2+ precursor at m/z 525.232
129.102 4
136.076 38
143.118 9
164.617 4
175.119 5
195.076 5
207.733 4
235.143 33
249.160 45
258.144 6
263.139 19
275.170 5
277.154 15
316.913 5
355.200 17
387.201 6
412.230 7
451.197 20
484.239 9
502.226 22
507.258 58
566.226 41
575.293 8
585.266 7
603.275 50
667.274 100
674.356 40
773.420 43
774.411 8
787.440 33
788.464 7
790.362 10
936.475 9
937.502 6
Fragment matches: y(1) 175.12; b(2)-H2O 195.08; y(3)-CH4SO 387.20; y(3) 451.20; b(5) 484.24; y(4)-CH4SO 502.23; y(4) 566.23; y(5)-CH4SO 603.28; y(5) 667.27
Sequence: [Gln->pyro-Glu]-QTGLTDEM[Oxidation]R - 98%
Molecular formula: C41H68N12O18S | Monoisotopic mass: 1048.4495 Da | Share of listed intensity explained: 37% | Measured neutral mass: 1048.449 Da | Residues whose order the peaks leave open: Q1-L4, E7-M8

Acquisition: The study's record names Spodoptera frugiperda and Trichoplusia ni. The sample: strain: High Five; material: cells; extract: tryptic peptides, high pH reversed-phase prefractionated; method: MaxQuant Andromeda peak list, HCD FTMS. The protein sample was treated with trypsin for digestion. The software merged each recognised isotope cluster into one peak at charge 1.